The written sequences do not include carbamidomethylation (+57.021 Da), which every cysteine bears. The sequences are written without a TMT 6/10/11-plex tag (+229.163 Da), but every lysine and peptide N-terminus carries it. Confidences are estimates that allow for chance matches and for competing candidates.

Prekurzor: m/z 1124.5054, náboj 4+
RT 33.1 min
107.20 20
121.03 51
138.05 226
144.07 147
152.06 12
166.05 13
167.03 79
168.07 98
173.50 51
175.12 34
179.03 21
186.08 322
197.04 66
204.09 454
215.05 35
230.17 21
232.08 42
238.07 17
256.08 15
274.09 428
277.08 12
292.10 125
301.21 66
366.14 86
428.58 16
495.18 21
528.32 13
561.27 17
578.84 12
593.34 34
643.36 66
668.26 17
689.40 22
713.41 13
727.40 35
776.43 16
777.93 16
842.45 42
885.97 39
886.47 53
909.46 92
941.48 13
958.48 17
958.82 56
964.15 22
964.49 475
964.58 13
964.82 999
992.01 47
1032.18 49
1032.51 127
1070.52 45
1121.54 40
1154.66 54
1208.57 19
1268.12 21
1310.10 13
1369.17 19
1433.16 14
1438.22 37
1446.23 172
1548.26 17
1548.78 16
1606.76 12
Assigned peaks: nothing assigned
Putative IDs: no peptide assigned

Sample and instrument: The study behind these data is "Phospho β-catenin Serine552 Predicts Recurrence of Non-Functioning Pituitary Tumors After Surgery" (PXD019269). Material from Homo sapiens was analysed. Experimental condition: material: pituitary tumour tissue; clinical group: non-functioning pituitary tumour; extract: TiO2 phosphopeptide enrichment; tmt channels: non-invasive/non-recurrent (126), invasive (127, 129), recurrent (130); fraction: bRPLC fraction 9. The protein sample was treated with trypsin for digestion. Recorded with HCD fragmentation (instrument: LTQ Orbitrap).